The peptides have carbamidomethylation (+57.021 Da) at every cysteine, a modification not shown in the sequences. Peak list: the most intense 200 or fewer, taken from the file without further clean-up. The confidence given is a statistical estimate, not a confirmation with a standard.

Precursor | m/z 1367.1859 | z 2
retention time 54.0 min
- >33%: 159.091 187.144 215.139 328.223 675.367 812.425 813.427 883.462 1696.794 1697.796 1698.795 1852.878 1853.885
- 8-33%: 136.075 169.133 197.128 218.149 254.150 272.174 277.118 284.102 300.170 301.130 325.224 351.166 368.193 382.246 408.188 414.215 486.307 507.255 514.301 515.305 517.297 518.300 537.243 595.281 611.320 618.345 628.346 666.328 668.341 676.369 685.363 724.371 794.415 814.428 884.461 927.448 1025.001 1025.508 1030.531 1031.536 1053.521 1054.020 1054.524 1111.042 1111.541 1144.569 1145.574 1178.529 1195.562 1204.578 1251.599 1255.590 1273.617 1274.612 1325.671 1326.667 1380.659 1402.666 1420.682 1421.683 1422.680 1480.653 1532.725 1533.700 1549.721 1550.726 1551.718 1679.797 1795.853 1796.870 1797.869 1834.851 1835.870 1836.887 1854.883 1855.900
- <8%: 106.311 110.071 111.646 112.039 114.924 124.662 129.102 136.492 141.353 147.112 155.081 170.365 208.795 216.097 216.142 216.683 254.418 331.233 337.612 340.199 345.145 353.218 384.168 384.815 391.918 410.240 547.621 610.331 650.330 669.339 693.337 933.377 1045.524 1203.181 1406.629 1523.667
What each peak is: 110.07 -> immonium H, 129.10 -> y1-18, 147.11 -> y1, 155.08 -> int(GP), 159.09 -> immonium W, 187.14 -> a2, 197.13 -> b2-18, 215.14 -> b2, 216.10 -> int(GTG), 216.14 -> b2 isotope, 218.15 -> y2, 254.15 -> int(GPV), 272.17 -> int(LW-28), 277.12 -> int(FE), 300.17 -> int(LW), 301.13 -> int(WN), 328.22 -> b3, 331.23 -> y3, 353.22 -> int(PVGV), 368.19 -> int(NGPV), 414.22 -> int(LWN), 486.31 -> a4, 514.30 -> b4, 515.31 -> b4 isotope, 517.30 -> y5, 518.30 -> y5 isotope, 610.33 -> b5-18, 611.32 -> b5-17, 618.35 -> y6, 628.35 -> b5, 668.34 -> b6-17, 669.34 -> b6-17 isotope, 675.37 -> y7, 676.37 -> y7 isotope, 685.36 -> b6, 794.42 -> y8-18, 812.43 -> y8, 813.43 -> y8 isotope, 814.43 -> y8 2nd isotope, 883.46 -> y9, 884.46 -> y9 isotope, 1025.00 -> y19^2+, 1025.51 -> y19^2+ isotope, 1030.53 -> y10, 1031.54 -> y10 isotope, 1053.52 -> y20^2+, 1054.02 -> y20^2+ isotope, 1054.52 -> y20^2+ 2nd isotope, 1144.57 -> y11, 1145.57 -> y11 isotope, 1251.60 -> y23-17^2+, 1273.62 -> y12, 1274.61 -> y12 isotope, 1402.67 -> y13-18, 1420.68 -> y13, 1421.68 -> y13 isotope, 1422.68 -> y13 2nd isotope, 1549.72 -> y14, 1550.73 -> y14 isotope, 1551.72 -> y14 2nd isotope, 1696.79 -> y15, 1697.80 -> y15 isotope, 1698.80 -> y15 2nd isotope, 1795.85 -> y16, 1796.87 -> y16 isotope, 1797.87 -> y16 2nd isotope, 1852.88 -> y17, 1853.89 -> y17 isotope, 1854.88 -> y17 2nd isotope, 1855.90 -> y17 3rd isotope
Rank 1: TILWNGPVGVFEFENFAHGTGEIAK - 99%
Monoisotopic mass: 2732.3599 Da
Error: -1.0 ppm
Explained intensity: 77%
Protein match: Phosphoglycerate kinase (pgk, A0A2D3L615)
Order taken from the database: T1-I2, P7-V8, G21-E22

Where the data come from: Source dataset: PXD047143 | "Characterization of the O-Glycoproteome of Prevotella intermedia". Derived from Prevotella intermedia ATCC 25611 = DSM 20706. Conditions of this sample: strain: ATCC 25611. The proteins had been digested by trypsin. The instrument was Orbitrap Fusion Lumos.